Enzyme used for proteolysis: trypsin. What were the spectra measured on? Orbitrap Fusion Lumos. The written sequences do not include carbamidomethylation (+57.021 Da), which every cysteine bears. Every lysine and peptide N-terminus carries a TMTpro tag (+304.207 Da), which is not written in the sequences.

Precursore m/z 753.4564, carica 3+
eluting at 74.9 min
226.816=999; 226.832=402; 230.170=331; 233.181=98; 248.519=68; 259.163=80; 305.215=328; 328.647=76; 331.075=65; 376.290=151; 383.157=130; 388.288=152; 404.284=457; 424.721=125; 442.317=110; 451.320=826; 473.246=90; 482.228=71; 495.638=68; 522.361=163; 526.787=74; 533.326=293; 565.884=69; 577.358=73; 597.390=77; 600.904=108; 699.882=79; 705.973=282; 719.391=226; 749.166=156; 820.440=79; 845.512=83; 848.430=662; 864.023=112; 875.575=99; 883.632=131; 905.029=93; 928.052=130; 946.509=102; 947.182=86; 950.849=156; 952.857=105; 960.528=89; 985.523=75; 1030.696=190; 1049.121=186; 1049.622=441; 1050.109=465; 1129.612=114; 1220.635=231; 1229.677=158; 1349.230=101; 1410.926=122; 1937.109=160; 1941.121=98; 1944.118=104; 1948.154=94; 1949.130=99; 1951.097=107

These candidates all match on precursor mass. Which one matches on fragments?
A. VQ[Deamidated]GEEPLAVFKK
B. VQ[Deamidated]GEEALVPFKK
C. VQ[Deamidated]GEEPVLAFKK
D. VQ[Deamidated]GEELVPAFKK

A, VQ[Deamidated]GEEPLAVFKK. Compare the matched b and y ions: 13 for A, 11 for B, 11 for C and 11 for D.

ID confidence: 0.99
Marked peaks: 305.215 is intact tag | 376.290 is a1 | 404.284 is b1 | 442.317 is y2²⁺ | 451.320 is y1 | 533.326 is b2 | 600.904 is y5²⁺ | 705.973 is y7²⁺ | 719.391 is b4 | 820.440 is a5 | 848.430 is b5 | 883.632 is y2 | 928.052 is y11²⁺ | 1030.696 is y3 | 1129.612 is b8 | 1410.926 is y7